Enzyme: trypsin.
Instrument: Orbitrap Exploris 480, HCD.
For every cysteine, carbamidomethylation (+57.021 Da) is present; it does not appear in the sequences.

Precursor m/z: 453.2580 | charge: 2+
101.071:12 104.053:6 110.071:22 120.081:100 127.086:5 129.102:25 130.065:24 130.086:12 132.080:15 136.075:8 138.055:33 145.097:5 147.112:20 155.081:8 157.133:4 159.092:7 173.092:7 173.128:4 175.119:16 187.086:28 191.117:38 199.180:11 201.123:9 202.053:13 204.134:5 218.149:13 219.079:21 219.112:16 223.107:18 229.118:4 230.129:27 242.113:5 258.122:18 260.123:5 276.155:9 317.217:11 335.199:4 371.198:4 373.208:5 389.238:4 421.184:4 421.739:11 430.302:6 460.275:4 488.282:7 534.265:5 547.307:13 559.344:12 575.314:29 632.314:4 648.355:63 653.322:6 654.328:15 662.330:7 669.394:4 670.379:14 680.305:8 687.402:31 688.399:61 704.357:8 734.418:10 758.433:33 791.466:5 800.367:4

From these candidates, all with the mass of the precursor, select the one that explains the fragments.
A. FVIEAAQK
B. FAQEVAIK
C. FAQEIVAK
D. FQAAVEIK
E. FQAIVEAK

Result: C, FAQEIVAK. Tally of matched b and y ions: 2 for A, 6 for B, 8 for C, 4 for D and 4 for E.

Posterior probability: 0.99
Marked peaks:
* 147.112 = y1
* 218.149 = y2
* 317.217 = y3
* 430.302 = y4
* 559.344 = y5
* 687.402 = y6
* 758.433 = y7
* 219.112 = b2
* 129.102 = y1-H2O
* 130.086 = y1-NH3
* 201.123 = y2-NH3
* 669.394 = y6-H2O
* 670.379 = y6-NH3
* 335.199 = y6-H2O^2
* 191.117 = a2
* 101.071 = imm Q
* 120.081 = imm F